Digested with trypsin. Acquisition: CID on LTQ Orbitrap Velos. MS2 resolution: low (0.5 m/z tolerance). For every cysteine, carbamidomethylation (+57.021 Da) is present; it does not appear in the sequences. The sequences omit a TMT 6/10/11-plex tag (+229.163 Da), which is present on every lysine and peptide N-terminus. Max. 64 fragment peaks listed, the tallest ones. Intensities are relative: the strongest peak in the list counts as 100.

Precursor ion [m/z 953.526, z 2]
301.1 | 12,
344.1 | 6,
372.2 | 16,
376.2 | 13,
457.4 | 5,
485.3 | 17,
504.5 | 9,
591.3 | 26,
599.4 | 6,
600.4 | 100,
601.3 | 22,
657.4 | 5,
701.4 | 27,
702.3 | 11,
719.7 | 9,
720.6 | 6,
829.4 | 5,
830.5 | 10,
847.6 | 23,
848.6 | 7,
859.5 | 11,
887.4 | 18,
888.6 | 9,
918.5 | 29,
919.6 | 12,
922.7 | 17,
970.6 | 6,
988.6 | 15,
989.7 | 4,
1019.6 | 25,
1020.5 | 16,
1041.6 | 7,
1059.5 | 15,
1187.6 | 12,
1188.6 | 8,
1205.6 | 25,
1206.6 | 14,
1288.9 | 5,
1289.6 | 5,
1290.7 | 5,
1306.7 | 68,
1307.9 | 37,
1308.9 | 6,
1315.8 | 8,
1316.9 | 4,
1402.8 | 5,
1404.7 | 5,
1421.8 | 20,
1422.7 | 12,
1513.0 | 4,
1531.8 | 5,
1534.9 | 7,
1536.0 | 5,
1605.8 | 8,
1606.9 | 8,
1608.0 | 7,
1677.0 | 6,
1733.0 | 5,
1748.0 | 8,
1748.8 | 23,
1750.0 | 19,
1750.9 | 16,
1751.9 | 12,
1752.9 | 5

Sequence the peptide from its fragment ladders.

The precursor m/z of 953.526 at charge 2+ translates to a neutral mass of 1905.037 Da.

y ladder, read from the C-terminal end, beginning with water plus a proton (19.018):
y1 376.2: +357.2 = K(+229.16)
y3 591.3: +215.1 = a mass that would fit N + T, or Q + S
y5 847.6: +256.3 = a mass that would fit Q + Q
y6 918.5: +70.9 = A
y7 1019.6: +101.1 = T
y8 1205.6: +186.0 = W
y9 1306.7: +101.1 = T
y10 1421.8: +115.1 = D
y11 1534.9: +113.1 = L/I
y12 1605.8: +70.9 = A
Going from the last y ion to the whole peptide (MH+): 300.2 = A with the terminal +229.16

b ions: N-terminus first, starting mass one proton (1.007):
b1 301.1: +300.1 = A with the terminal +229.16
b2 372.2: +71.1 = A
b3 485.3: +113.1 = L/I
b4 600.4: +115.1 = D
b5 701.4: +101.0 = T
b6 887.4: +186.0 = W
b7 988.6: +101.2 = T
b8 1059.5: +70.9 = A
b9 1187.6: +128.1 = Q
b10 1315.8: +128.2 = Q
b11 1402.8: +87.0 = S
From the last b ion to the whole peptide (MH+, less water): 485.2 = a mass that would fit K(+229.16) + Q

Joining the ladders at b 1402.8 and y 376.2: 128.1 = Q

AALDTWTAQQSQK matches; calculated mass 1905.036 Da. The mass differences alone cannot distinguish L from I.

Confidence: 99%
Annotation:
* 301.1 = b1
* 344.1 = a2
* 372.2 = b2
* 376.2 = y1
* 457.4 = a3
* 485.3 = b3
* 591.3 = y3
* 600.4 = b4
* 601.3 = b4+i
* 701.4 = b5
* 702.3 = b5+i
* 829.4 = y5-H2O
* 830.5 = y5-NH3
* 847.6 = y5
* 848.6 = y5+i
* 859.5 = a6
* 887.4 = b6
* 888.6 = b6+i
* 918.5 = y6
* 919.6 = y6+i
* 970.6 = b7-H2O
* 988.6 = b7
* 989.7 = b7+i
* 1019.6 = y7
* 1020.5 = y7+i
* 1041.6 = b8-H2O
* 1059.5 = b8
* 1187.6 = b9
* 1205.6 = y8
* 1206.6 = y8+i
* 1289.6 = y9-NH3
* 1290.7 = y9-NH3+i
* 1306.7 = y9
* 1307.9 = y9+i
* 1315.8 = b10
* 1316.9 = b10+i
* 1402.8 = b11
* 1404.7 = y10-NH3
* 1421.8 = y10
* 1422.7 = y10+i
* 1534.9 = y11
* 1536.0 = y11+i
* 1605.8 = y12
* 1606.9 = y12+i